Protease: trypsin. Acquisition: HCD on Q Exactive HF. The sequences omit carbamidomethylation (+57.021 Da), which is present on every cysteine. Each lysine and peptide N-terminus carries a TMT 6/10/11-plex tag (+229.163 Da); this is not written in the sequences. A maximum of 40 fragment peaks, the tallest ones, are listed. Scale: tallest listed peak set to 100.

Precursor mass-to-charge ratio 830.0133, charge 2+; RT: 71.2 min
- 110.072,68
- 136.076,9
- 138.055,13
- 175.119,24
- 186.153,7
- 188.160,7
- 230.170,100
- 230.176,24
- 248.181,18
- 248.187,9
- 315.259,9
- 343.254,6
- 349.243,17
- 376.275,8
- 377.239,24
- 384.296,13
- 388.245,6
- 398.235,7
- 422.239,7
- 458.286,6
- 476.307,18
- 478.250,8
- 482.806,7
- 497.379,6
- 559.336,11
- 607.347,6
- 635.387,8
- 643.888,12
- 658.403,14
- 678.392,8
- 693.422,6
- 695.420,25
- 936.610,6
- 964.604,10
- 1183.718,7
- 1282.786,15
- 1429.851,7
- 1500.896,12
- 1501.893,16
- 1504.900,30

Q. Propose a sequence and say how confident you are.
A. FVMKPPQVVR 99%

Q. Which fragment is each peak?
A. y1 = 175.119, intact tag = 230.170, a1 = 349.243, b1 = 377.239, internal PPQV = 422.239, b2 = 476.307, b3 = 607.347, b7^2 = 643.888, y6-NH3 = 678.392, b8^2 = 693.422, y6 = 695.420, a4 = 936.610, b4 = 964.604, y8 = 1183.718, y9 = 1282.786

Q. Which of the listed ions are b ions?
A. b1, b2, b3, b4, b7 and b8.

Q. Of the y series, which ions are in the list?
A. y1, y6, y8 and y9.